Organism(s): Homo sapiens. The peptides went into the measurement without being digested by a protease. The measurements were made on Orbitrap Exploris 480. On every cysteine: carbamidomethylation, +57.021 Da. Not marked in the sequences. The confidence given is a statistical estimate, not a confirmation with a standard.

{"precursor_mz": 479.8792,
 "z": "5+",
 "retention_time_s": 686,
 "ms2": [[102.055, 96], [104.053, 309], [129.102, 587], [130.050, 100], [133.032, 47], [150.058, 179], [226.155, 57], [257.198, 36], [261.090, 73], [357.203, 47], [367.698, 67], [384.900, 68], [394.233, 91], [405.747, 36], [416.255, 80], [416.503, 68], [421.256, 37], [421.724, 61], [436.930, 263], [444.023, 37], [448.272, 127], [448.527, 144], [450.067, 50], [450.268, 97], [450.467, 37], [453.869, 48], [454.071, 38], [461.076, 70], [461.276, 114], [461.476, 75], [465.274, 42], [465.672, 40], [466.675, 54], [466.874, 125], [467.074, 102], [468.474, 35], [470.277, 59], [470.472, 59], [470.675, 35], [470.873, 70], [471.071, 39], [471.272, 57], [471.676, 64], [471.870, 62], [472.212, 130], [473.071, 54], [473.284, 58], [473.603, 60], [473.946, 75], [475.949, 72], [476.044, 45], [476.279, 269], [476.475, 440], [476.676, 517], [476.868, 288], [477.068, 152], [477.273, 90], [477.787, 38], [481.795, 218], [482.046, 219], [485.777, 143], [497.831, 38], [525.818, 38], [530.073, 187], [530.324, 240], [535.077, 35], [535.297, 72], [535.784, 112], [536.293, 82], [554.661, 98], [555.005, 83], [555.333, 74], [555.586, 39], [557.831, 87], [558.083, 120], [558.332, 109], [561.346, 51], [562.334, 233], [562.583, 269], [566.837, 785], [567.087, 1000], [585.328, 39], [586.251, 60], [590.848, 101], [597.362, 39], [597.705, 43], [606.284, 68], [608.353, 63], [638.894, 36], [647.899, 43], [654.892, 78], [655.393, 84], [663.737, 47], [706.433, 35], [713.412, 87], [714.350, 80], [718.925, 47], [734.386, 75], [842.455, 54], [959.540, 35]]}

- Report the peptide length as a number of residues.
  Length: 21 residues.

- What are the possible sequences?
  {"(ac)-SGREGGKKKPLKQPKKQAKEM": "99%"}

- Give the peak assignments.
    102.055 a1
  104.053 Imm-M
  130.050 b1
  150.058 y1
  261.090 y2-H2O
  367.698 y6²⁺
  394.233 b11³⁺
  421.724 b8²⁺
  436.930 b12³⁺
  454.071 y20⁵⁺
  471.272 y8-H2O²⁺
  472.212 b4
  475.949 y12³⁺
  476.279 precursor-H2O⁵⁺
  476.475 precursor-NH3⁵⁺
  476.676 precursor-NH3⁵⁺ iso1
  485.777 b9²⁺
  535.297 y9-H2O²⁺
  535.784 y9-NH3²⁺
  554.661 b15³⁺
  561.346 y14³⁺
  586.251 b6
  590.848 b11²⁺
  597.362 b16³⁺
  606.284 y5
  608.353 y10²⁺
  654.892 b12²⁺
  655.393 b12²⁺ iso1
  663.737 b18³⁺
  706.433 b19³⁺
  713.412 y12²⁺
  714.350 b7
  718.925 b13²⁺
  734.386 y6
  842.455 b8
  959.540 y8